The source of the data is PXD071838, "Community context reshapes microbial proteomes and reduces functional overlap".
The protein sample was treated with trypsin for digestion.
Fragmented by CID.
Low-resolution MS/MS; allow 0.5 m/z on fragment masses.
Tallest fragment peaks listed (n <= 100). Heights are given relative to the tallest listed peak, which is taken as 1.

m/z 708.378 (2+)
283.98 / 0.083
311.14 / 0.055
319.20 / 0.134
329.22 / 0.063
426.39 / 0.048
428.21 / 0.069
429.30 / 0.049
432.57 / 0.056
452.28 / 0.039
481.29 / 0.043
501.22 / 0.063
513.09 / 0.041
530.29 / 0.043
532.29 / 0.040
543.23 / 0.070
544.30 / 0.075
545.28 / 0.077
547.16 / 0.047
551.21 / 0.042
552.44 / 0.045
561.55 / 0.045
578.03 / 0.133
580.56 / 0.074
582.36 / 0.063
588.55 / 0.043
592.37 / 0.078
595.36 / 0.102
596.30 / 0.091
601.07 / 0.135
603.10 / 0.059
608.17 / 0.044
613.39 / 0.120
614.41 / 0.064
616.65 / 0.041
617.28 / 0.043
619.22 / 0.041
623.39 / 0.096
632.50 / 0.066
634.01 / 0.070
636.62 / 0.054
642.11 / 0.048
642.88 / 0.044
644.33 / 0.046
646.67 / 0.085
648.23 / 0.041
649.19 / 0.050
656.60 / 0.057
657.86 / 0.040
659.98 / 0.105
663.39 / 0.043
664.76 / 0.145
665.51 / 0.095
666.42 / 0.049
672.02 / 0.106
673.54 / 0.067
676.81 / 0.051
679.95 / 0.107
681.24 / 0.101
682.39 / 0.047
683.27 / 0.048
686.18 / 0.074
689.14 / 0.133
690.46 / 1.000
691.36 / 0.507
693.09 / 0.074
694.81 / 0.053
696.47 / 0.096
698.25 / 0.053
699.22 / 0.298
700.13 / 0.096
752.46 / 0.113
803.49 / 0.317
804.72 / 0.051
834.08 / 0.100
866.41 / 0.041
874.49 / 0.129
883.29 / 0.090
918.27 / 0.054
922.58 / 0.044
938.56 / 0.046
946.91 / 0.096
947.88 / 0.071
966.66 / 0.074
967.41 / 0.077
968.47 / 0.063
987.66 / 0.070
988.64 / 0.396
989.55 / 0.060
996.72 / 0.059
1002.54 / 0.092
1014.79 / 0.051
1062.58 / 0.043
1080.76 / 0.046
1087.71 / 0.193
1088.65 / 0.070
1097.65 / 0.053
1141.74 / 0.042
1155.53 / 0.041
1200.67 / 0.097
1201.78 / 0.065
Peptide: NTLVNAGQDALTAK
Estimated confidence: very high, 99%
Formula: C59H102N18O22
Monoisotopic mass: 1414.7416 Da
Intensity explained: 24%
Bonds covered: 6 of 13
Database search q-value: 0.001
Precursor neutral mass: 1414.741 Da
Stretches of unproven order: N1-T2, G7-L11, T12-K14
Ions assigned: y3 (319.20), y8 (803.49), y9 (874.49), y10 (988.64), y11 (1087.71), y12 (1200.67), y12^2 (601.07), b3 (329.22), b4 (428.21), b6 (613.39), b11 (1097.65), b3-H2O (311.14), b6-H2O (595.36), b10-NH3 (967.41), b6+i (614.41), y10+i (989.55), y11+i (1088.65), y12+i (1201.78)